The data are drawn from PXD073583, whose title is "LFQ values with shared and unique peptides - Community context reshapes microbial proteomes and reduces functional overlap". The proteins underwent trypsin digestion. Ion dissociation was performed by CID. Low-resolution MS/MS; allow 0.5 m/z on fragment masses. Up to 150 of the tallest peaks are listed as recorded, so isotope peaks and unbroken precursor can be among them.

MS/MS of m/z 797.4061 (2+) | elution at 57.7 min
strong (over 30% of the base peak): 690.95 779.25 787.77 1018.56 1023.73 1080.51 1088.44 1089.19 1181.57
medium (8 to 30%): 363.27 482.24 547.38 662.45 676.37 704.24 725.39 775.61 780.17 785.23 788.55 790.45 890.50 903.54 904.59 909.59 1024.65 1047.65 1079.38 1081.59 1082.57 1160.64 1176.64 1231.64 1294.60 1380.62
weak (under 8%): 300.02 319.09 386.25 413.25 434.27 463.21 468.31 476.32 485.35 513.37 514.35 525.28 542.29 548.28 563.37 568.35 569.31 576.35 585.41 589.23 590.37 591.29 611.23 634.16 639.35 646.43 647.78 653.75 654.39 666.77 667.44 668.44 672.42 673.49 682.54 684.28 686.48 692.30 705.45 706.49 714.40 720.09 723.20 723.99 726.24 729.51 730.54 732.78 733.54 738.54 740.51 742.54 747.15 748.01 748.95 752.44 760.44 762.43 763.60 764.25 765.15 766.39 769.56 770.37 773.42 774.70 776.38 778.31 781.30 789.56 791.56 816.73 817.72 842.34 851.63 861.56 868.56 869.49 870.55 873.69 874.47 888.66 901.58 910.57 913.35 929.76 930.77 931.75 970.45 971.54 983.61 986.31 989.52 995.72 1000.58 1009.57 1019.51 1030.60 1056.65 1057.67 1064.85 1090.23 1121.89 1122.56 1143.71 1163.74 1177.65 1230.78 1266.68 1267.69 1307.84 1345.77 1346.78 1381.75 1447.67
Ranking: {"GEIIYNDLELADTK": "99%"}
Mods: none
Calculated mass: 1592.7934 Da
Mass error: +2.7 ppm
Explained intensity: 18%
Cleavages seen: 9 of 13
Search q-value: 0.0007
Protein's organism: Butyrivibrio fibrisolvens
Precursor neutral mass: 1592.798 Da
Residues whose order the peaks leave open: G1-I3, D7-L8, D12-T13
Assigned peaks: 363.27: y3 | 413.25: b4 | 434.27: y4 | 547.38: y5 | 576.35: b5 | 662.45: a6 | 672.42: b6-18 | 676.37: y6 | 890.50: a8 | 904.59: y8 | 1018.56: y9 | 1047.65: b9 | 1160.64: b10 | 1181.57: y10 | 1231.64: b11 | 1294.60: y11 | 1447.67: b13